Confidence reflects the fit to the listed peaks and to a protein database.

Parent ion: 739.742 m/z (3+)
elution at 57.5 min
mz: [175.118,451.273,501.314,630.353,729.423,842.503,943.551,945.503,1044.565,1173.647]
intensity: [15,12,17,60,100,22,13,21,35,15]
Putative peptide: GLFADKVDVVTETLVEQVVR (90%)
Mods: none; Elemental formula: C99H165N25O32; Calculated monoisotopic mass: 2216.2052 Da; Share of listed intensity explained: 96%; Source protein: ATP synthase subunit delta (atpH, A0A9R0P4Z2); Taxon: Amycolatopsis mediterranei; Neutral mass: 2216.204 Da; Residues whose order the peaks leave open: G1-V9, T11-E12, Q17-V19
Ions assigned: y1 175.118, y4 501.314, y5 630.353, y6 729.423, y7 842.503, y8 943.551, y10 1173.647, b9 945.503, b10 1044.565

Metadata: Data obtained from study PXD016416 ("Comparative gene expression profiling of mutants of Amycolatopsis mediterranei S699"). Derived from Amycolatopsis mediterranei S699. Conditions of this sample: material: cells. Peptides were produced with trypsin as the protease. Data were collected on Q Exactive.